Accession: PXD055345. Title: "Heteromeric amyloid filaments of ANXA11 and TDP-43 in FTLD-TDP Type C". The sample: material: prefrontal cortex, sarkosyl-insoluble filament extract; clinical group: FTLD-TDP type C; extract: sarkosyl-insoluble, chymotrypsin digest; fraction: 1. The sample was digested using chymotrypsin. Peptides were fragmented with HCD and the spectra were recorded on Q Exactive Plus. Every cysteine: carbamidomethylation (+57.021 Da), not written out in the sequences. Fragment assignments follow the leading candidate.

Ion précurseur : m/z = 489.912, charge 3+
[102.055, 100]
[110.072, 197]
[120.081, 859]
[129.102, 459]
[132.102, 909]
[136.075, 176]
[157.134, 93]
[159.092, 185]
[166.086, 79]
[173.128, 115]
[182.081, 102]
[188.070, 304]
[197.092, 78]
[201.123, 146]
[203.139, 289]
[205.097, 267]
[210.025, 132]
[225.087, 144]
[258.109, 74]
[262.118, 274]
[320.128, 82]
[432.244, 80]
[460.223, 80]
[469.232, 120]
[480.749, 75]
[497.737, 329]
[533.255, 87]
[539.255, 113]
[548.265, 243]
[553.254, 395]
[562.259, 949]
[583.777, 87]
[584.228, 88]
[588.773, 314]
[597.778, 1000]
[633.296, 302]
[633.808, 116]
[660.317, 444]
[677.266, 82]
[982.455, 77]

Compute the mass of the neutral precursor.
Neutral mass = 3 × (m/z − 1.00728) = 1466.714 Da.

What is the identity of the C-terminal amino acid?
L/I (leucine or isoleucine).

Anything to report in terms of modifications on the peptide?
No, none to report.

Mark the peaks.
132.102 y1 +L; 203.139 y2 +A; 660.317 y7; 469.232 b8++; 497.737 b9++ +G; 562.259 b10++ +E; 597.778 b11++ +A; 633.296 b12++ +A; 460.223 b8-H2O++; 553.254 b10-H2O++; 588.773 b11-H2O++; 102.055 a1; 173.128 internal-SL-CO; 201.123 internal-SL; 258.109 internal-GEA; 110.072 imm. H

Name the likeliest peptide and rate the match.
  EAHNRSLEGEAAAL (0.99)

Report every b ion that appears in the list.
b8, b9, b10, b11 and b12.

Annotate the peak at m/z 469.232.
At m/z 469.232 the ion is b8++, which denotes the first 8 residues (EAHNRSLE), charge 2+.